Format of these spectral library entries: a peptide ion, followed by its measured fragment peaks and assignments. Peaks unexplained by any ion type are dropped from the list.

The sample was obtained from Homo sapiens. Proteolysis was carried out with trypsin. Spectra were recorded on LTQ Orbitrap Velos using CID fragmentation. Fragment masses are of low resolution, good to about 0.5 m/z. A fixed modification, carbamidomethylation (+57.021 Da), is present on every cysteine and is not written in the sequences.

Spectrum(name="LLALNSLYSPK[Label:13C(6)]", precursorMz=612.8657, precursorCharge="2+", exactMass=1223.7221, productMz=np.array([199.30, 227.30, 298.48, 337.50, 500.48, 594.61, 595.55, 603.78, 700.50, 814.62, 871.65, 888.71, 927.70, 975.70, 998.72]), i=np.array([1243, 1760, 1381, 2908, 1137, 3220, 6665, 4646, 1962, 4333, 1410, 1857, 2668, 950, 10000]), ion=["a2", "b2", "b3 or y5-18(2+)", "y3", "y4", "b6-18", "b6-17 or y5-18", "precursor-18(2+)", "y6", "y7", "b8-17", "b8", "y8", "b9", "y9"])
Match confidence: 99%